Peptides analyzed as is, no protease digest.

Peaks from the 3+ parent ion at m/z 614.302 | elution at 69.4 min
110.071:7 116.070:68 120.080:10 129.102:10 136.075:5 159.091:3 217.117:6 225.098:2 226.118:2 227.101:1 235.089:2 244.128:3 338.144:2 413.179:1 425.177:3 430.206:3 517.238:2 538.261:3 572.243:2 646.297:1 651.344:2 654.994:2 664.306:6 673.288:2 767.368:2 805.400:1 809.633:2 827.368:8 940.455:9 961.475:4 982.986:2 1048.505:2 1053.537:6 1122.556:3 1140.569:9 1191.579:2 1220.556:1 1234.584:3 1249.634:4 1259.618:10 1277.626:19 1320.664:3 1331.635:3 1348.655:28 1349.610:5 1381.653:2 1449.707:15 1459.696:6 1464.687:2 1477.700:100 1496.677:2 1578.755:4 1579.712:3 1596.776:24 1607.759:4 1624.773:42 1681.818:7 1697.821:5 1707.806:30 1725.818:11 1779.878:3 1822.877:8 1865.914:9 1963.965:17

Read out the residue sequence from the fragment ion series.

Taking the precursor at m/z 614.302 with its charge of 3+, we get a neutral mass of 1839.884 Da.

The b series goes from the N-terminus, and its starting value is a proton (1.007):
b2 244.128: +243.121 = perhaps D + K, or G + W, or R + S (order unknown)
b3 430.206: +186.078 = W
b4 517.238: +87.032 = S
b5 664.306: +147.068 = F
b6 827.368: +163.062 = Y
b7 940.455: +113.087 = L/I
b8 1053.537: +113.082 = L/I
b9 1140.569: +87.032 = S
b10 1277.626: +137.057 = H
b11 1348.655: +71.029 = A
b12 1477.700: +129.045 = E
b13 1624.773: +147.073 = F
b14 1725.818: +101.045 = T
Last b ion to MH+ minus water: 97.06 = P

Putting the steps together: <gap 243.121>WSFYLLSHAEFTP. This is not a full sequence. L is written for L/I.

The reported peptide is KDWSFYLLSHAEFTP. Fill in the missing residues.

KD weighs 243.122, for the gap of 243.121.
Calculated mass 1839.883 Da; observed 1839.884 Da.

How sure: 99%
Interpreted peaks:
110.071 Imm-H
116.070 y1
120.080 Imm-F
136.075 Imm-Y
159.091 Imm-W
217.117 y2
225.098 SH internal
226.118 b2-H2O
227.101 b2-NH3
244.128 b2
338.144 HAE internal
413.179 b3-NH3
425.177 SHAE internal
430.206 b3
517.238 b4
646.297 b5-H2O
664.306 b5
827.368 b6
940.455 b7
1053.537 b8
1122.556 b9-H2O
1140.569 b9
1249.634 a10
1259.618 b10-H2O
1277.626 b10
1320.664 a11
1331.635 b11-NH3
1348.655 b11
1449.707 a12
1459.696 b12-H2O
1477.700 b12
1596.776 a13
1607.759 b13-NH3
1624.773 b13
1697.821 a14
1707.806 b14-H2O
1725.818 b14